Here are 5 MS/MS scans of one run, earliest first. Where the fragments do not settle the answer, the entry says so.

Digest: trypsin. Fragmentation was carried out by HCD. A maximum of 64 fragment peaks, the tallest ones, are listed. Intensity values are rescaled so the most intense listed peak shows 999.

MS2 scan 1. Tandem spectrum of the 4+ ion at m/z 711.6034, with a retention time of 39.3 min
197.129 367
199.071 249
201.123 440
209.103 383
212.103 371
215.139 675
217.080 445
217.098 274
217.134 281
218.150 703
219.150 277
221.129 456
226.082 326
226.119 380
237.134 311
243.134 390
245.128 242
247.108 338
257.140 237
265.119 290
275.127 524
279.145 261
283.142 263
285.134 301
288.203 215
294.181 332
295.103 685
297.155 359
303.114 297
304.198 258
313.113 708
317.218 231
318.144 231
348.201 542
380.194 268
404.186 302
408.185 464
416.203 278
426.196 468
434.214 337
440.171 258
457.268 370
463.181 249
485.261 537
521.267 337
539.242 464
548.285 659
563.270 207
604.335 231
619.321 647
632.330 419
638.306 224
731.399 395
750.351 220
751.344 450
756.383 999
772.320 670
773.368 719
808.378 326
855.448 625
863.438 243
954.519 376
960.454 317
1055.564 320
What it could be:
- GQPIHHFVGTSTFSEYTVIHAGC[Carbamidomethyl]VAK, tentative, 60%
Fragment assignments:
201.123  y2-NH3
218.150  y2
283.142  b3
317.218  y3
855.448  y8
954.519  y9
1055.564  y10

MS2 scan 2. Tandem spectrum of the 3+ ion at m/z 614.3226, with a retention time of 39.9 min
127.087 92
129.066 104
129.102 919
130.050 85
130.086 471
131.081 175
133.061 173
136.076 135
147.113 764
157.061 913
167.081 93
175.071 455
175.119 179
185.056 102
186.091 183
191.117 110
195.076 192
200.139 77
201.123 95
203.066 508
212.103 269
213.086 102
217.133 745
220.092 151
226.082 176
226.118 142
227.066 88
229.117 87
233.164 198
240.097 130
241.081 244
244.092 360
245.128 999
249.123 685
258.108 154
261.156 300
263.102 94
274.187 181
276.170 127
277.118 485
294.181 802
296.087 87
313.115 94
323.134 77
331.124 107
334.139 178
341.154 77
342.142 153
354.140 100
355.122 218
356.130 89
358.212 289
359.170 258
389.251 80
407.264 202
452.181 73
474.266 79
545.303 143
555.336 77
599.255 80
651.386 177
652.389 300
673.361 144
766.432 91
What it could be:
- KPVEWSDAAAIQAAEVR, good, 90%
Fragment assignments:
175.119  y1
274.187  y2
474.266  y4
545.303  y5
673.361  y6

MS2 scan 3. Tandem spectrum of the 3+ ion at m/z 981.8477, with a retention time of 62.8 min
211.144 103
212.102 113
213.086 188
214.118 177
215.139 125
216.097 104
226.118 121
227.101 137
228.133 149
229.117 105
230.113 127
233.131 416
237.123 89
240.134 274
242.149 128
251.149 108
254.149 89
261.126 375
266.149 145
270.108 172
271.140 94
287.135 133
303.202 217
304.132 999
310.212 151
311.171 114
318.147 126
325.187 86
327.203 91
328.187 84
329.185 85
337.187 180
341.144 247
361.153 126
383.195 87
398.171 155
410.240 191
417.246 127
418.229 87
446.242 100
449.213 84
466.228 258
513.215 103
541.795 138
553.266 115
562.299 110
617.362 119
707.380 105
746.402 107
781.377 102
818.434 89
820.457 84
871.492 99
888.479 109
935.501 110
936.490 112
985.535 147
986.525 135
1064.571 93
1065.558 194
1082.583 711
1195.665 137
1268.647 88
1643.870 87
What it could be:
- GVM[Oxidation]LGPDQPVILHM[Oxidation]LDIPPAAESLNGVK, good, 90%
Fragment assignments:
240.134  b3-CH4SO
266.149  int PPA
270.108  int GPD
271.140  int NGV
303.202  y3
304.132  b3
310.212  int PVI
318.147  int M[Oxidation]LG
325.187  int QPV
337.187  int PPAA
341.144  int PDQ
383.195  int LGPD
410.240  b5-CH4SO
417.246  y4
466.228  int PPAAE
513.215  int HM[Oxidation]LD
541.795  y11++
617.362  y6
746.402  y7
888.479  y9
985.535  y10
1064.571  y11-H2O
1065.558  y11-NH3
1082.583  y11
1195.665  y12
1643.870  y16-CH4SO

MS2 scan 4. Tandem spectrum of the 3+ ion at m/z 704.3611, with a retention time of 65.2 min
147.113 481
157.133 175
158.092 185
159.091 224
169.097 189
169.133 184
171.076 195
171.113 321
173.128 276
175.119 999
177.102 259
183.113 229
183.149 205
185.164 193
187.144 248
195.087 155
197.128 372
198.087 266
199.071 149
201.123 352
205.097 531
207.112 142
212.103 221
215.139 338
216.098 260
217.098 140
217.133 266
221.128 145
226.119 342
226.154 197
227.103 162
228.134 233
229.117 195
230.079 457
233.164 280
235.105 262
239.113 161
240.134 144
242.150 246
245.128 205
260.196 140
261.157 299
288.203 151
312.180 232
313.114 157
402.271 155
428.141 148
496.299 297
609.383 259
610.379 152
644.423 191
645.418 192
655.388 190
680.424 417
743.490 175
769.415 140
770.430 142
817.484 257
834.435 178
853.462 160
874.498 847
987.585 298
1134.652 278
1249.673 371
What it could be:
- FGLDDNTVDFIGHALALHR, firm, 99%
Fragment assignments:
158.092  y1-NH3
175.119  y1
177.102  a2
205.097  b2
312.180  y2
496.299  y4
609.383  y5
680.424  y6
817.484  y7
874.498  y8
987.585  y9
1134.652  y10
1249.673  y11

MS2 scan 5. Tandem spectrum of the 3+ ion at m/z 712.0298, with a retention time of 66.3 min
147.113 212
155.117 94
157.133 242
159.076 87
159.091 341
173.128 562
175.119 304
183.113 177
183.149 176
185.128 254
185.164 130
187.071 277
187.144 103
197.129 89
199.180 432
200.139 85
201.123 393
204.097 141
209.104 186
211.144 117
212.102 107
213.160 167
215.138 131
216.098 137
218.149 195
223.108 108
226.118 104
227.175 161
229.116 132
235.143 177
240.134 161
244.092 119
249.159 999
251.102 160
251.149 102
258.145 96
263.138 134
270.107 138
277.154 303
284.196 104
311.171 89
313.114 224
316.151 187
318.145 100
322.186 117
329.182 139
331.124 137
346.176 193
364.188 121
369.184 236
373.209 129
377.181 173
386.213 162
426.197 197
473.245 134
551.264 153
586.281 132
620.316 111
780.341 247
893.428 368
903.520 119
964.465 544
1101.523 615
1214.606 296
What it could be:
- LYSLDAGSIIHALC[Carbamidomethyl]FSPNR, firm, 99%
Fragment assignments:
175.119  y1
216.098  int AGS
240.134  int GSI-H2O
244.092  int DAG
249.159  a2
258.145  int GSI
277.154  b2
316.151  int SLD
322.186  int IHA
329.182  int AGSI
331.124  int DAGS
346.176  b3-H2O
364.188  b3
369.184  y3-NH3
386.213  y3
473.245  y4
551.264  y9++
620.316  y5
780.341  y6
893.428  y7
964.465  y8
1101.523  y9
1214.606  y10